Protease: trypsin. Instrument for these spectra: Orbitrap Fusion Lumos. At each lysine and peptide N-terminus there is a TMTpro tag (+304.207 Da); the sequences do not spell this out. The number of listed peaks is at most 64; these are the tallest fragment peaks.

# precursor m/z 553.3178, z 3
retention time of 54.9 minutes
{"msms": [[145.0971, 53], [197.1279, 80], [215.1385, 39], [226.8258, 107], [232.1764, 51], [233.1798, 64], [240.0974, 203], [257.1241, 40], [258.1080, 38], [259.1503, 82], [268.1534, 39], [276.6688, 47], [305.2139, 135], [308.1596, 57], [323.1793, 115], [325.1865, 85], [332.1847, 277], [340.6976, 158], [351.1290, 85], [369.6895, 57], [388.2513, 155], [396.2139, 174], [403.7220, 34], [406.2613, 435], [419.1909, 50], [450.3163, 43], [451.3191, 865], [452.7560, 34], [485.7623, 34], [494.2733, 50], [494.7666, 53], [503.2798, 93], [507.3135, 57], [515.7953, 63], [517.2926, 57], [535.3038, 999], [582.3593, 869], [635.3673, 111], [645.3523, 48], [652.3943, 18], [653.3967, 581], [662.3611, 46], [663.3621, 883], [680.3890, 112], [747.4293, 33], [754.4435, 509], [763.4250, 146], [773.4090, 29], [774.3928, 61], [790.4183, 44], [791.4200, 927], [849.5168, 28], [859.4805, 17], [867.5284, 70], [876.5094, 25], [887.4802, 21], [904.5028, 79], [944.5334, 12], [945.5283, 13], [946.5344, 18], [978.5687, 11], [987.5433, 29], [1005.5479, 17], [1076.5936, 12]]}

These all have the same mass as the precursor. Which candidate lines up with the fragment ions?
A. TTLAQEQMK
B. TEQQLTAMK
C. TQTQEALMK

Choose B, TEQQLTAMK. For the b and y ions, the match counts are 5 for A, 12 for B and 6 for C.

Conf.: confident
Peak labels: [(197.13, "int LT-H2O"), (215.14, "int LT"), (240.10, "int EQ-H2O"), (257.12, "int QQ"), (258.11, "int EQ"), (305.21, "intact tag"), (406.26, "b1"), (451.32, "y1"), (507.31, "a2"), (517.29, "b2-H2O"), (535.30, "b2"), (582.36, "y2"), (635.37, "a3"), (645.35, "b3-H2O"), (653.40, "y3"), (663.36, "b3"), (754.44, "y4"), (763.43, "a4"), (773.41, "b4-H2O"), (774.39, "b4-NH3"), (791.42, "b4"), (849.52, "y5-H2O"), (867.53, "y5"), (876.51, "a5"), (887.48, "b5-NH3"), (904.50, "b5"), (978.57, "y6-NH3"), (987.54, "b6-H2O"), (1005.55, "b6"), (1076.59, "b7")]